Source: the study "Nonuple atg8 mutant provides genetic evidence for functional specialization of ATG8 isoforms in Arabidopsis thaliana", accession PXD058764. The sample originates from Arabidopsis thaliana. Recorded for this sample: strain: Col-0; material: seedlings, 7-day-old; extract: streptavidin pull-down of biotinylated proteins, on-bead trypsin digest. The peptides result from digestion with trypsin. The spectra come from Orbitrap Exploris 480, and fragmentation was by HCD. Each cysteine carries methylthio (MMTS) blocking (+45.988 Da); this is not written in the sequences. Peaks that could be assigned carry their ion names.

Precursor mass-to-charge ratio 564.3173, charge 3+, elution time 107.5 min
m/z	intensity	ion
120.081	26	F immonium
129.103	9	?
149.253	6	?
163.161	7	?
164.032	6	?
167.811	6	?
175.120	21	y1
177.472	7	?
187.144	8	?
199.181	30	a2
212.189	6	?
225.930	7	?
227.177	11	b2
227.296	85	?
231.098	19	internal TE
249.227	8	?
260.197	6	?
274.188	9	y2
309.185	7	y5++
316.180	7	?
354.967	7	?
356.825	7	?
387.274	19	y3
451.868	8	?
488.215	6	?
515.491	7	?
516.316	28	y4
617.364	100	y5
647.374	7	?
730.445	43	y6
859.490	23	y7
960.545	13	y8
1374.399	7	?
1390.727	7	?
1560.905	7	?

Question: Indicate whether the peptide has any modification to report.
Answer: No.

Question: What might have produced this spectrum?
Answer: {"LLQTGFATEITELVR": "firm"}

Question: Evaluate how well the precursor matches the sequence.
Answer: Theoretical m/z = 564.3173, thus error = 0.0 ppm.

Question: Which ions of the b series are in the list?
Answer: b2.